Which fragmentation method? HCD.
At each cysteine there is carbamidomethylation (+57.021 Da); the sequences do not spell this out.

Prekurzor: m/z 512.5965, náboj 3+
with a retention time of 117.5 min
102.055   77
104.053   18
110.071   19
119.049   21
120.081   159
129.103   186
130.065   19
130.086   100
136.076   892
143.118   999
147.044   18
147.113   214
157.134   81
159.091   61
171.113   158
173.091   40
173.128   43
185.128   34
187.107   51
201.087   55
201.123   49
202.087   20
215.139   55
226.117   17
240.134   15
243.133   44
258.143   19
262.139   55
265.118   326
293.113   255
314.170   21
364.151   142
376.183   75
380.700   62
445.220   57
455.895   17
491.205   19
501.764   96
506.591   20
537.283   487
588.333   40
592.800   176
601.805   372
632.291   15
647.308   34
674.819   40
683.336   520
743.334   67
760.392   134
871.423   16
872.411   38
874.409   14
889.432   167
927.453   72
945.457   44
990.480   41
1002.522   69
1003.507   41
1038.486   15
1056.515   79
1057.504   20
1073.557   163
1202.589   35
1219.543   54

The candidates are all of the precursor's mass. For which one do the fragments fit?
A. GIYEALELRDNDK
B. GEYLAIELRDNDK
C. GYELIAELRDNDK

Result: A, GIYEALELRDNDK. For the b and y ions, the match counts are 17 for A, 13 for B and 11 for C.

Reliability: almost certain, 99%
Peak identities: y1 at 147.113 | y2 at 262.139 | y3 at 376.183 | y4 at 491.205 | y5 at 647.308 | y6 at 760.392 | y6 2+ at 380.700 | y7 at 889.432 | y7 2+ at 445.220 | y8 at 1002.522 | y8 2+ at 501.764 | y9 at 1073.557 | y9 2+ at 537.283 | y10 at 1202.589 | y10 2+ at 601.805 | y11 2+ at 683.336 | y11 3+ at 455.895 | b2 at 171.113 | y1-H2O at 129.103 | y1-NH3 at 130.086 | y7-H2O at 871.423 | y7-NH3 at 872.411 | y10-H2O 2+ at 592.800 | y11-NH3 2+ at 674.819 | a2 at 143.118 | precursor-H2O 3+ at 506.591 | internal-AL-CO at 157.134 | internal-EA-CO at 173.091 | internal-AL at 185.128 | internal-EA at 201.087 | internal-LE-CO at 215.139 | internal-LE at 243.133 | internal-YE-CO at 265.118 | internal-YE at 293.113 | internal-EAL at 314.170 | internal-YEA at 364.151 | immonium E at 102.055 | immonium Y at 136.076